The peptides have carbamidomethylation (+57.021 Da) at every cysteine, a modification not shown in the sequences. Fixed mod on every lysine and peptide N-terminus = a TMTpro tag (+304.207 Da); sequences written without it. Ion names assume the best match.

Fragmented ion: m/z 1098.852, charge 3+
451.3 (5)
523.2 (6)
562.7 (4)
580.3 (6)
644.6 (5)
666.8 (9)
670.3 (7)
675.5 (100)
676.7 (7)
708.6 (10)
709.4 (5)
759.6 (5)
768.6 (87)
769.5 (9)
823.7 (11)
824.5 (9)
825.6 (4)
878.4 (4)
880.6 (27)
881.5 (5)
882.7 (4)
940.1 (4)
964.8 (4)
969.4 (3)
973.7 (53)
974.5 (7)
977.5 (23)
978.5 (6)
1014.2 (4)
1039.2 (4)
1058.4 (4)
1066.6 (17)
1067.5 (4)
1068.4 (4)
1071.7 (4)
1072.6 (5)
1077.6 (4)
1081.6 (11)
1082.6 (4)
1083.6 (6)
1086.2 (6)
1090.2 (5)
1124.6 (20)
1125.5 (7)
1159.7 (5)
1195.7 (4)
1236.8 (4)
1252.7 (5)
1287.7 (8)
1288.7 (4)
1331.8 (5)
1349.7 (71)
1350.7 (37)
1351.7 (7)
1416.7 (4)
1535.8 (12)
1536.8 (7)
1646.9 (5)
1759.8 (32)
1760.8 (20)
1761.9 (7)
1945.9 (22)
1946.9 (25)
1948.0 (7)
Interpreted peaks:
| m/z | ion |
|---|---|
| 451.3 | y1 |
| 580.3 | y2 |
| 708.6 | y4 |
| 1066.6 | y7 |
| 1195.7 | y8 |
| 1252.7 | y9 |
| 1349.7 | y10 |
| 675.5 | y10++ |
| 1535.8 | y11 |
| 768.6 | y11++ |
| 940.1 | y14++ |
| 1086.2 | y16++ |
| 1159.7 | y17++ |
| 878.4 | b5 |
| 977.5 | b6 |
| 1124.6 | b7 |
| 1287.7 | b8 |
| 1416.7 | b9 |
| 1646.9 | b11 |
| 1759.8 | b12 |
| 880.6 | b12++ |
| 1945.9 | b13 |
| 973.7 | b13++ |
| 1236.8 | b18++ |
| 823.7 | y5 or b11++ |
| 709.4 | y4 isotope |
| 978.5 | b6 isotope |
| 1067.5 | y7 isotope |
| 1125.5 | b7 isotope |
| 1288.7 | b8 isotope |
| 1350.7 | y10 isotope |
| 1536.8 | y11 isotope |
| 1760.8 | b12 isotope |
| 1946.9 | b13 isotope |
Candidate: NSQEDVFYEDDIWPGENEN(+0.98)GAEK, probability 0.80 / NSQEDVFYEDDIWPGEN(+0.98)ENGAEK, probability 0.05
Protein: 5'-3' exoribonuclease 1 (XRN1, Q8IZH2)
Species: Homo sapiens

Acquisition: The sample was sourced from Homo sapiens. Recorded for this sample: strain: HEK293A; material: cells; extract: streptavidin pulldown of biotinylated proteins; multiplexed conditions: Galphaq(Q209L)-TurboID, Galphaq(wild type)-TurboID, TurboID-CaaX control. enzyme=trypsin. Run on Orbitrap Fusion, fragmented with CID. Expect fragment mass errors of up to 0.5 m/z.